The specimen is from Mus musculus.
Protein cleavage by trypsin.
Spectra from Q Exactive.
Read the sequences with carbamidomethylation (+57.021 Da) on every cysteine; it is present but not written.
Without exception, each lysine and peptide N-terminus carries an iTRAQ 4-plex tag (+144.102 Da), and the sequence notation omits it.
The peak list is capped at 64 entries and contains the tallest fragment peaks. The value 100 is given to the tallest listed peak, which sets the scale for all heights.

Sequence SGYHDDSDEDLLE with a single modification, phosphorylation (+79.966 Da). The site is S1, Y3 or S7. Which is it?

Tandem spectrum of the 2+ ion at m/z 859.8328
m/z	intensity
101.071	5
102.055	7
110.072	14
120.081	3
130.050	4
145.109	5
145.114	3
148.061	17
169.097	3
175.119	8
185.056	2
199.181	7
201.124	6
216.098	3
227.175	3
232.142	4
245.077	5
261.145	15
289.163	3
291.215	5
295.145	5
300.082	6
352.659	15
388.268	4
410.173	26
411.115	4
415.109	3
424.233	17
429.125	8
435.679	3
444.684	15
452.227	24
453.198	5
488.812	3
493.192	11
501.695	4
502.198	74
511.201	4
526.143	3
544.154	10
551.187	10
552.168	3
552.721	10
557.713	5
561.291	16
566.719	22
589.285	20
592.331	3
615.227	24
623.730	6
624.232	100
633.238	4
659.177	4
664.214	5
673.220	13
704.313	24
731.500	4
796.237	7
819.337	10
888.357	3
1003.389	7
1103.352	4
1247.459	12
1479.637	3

S7, not Y3, is consistent with b6²⁺ at 410.173, b3 at 452.227 and b5 at 704.313. Placement on S7 fits b6²⁺ at 410.173, b3 at 452.227 and b5 at 704.313; placement on S1 does not. With the modification at S7, the peptide reads SGYHDDS[+79.9663]DEDLLE.

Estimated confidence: 99%
Assignments: imm E 102.055, imm H 110.072, y1-H2O 130.050, intact tag 145.109, y1 148.061, LL-CO internal 199.181, LL internal 227.175, b1 232.142, DE internal 245.077, y2 261.145, b2 289.163, b6²⁺ 410.173, a3 424.233, b7-H3PO4²⁺ 444.684, b3 452.227, b8-H3PO4²⁺ 502.198, b8²⁺ 551.187, a4 561.291, b9-H3PO4²⁺ 566.719, b4 589.285, b10-H3PO4²⁺ 624.232, b10-H2O²⁺ 664.214, b10²⁺ 673.220, b5 704.313, b6 819.337, b7-H3PO4 888.357, b8-H3PO4 1003.389, b10-H3PO4 1247.459